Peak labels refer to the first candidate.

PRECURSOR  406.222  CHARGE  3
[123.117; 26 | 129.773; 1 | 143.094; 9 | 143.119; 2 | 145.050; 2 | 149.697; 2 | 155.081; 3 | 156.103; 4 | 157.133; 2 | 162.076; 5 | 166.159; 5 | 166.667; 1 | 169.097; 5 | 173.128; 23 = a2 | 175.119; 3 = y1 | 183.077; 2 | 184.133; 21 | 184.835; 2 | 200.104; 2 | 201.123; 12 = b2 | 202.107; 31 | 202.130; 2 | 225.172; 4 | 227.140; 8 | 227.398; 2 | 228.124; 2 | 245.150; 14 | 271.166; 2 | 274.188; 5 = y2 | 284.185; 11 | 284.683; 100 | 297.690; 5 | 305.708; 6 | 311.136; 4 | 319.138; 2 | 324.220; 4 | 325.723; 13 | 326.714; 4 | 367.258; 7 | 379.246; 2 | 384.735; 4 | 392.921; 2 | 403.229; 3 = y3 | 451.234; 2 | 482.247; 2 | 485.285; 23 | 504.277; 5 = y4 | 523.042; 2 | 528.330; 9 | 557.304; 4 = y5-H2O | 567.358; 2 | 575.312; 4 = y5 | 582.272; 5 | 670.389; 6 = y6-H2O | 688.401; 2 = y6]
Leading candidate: SLEAQLATEVR 99%
PTMs: none; Formula: C51H89N15O19; Explained intensity: 15%; Bond coverage: 7 of 10; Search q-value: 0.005; Source protein: Phosphoenolpyruvate-dependent phosphotransferase system (ptsP, P37177); Location: 718-728; Species: Escherichia coli; Measured neutral mass: 1215.644 Da; Residues whose order the peaks leave open: S1-L2, E3-Q5

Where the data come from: Species in the dataset: Escherichia coli and Saccharomyces cerevisiae. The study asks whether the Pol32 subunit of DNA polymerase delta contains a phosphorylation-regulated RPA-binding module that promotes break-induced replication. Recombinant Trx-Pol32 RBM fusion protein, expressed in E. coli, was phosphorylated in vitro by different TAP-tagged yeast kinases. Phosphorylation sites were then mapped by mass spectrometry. Sample conditions: material: recombinant Trx-Pol32 RBM (aa 248-264) fusion protein expressed in E. coli; treatment: in vitro kinase reaction with TAP-tagged Cka2. Peptides were produced with trypsin as the protease. The spectra come from Orbitrap Exploris 480, and fragmentation was by HCD.